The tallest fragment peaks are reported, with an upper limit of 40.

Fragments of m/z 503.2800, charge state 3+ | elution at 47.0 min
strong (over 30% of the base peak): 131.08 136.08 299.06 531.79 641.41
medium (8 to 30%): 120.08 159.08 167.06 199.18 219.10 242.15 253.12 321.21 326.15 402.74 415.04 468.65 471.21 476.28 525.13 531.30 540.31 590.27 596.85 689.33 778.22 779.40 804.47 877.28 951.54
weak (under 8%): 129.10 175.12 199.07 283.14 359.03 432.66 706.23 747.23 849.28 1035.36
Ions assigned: [(120.08, "imm F"), (136.08, "imm Y"), (199.07, "b2-H2O"), (321.21, "y6++"), (402.74, "y7++"), (476.28, "y8++"), (531.79, "y9-NH3++"), (540.31, "y9++"), (596.85, "y10++"), (641.41, "y6"), (804.47, "y7"), (951.54, "y8")]
What it could be:
1. ESVLQFYPKANIV (probable)
Formula: C71H110N16O20
Explained intensity: 47%
Measured neutral mass: 1506.818 Da
Residues the ladder does not order: E1-V3, P8-V13

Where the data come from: The biological source of the sample is Homo sapiens. Frag. method: HCD.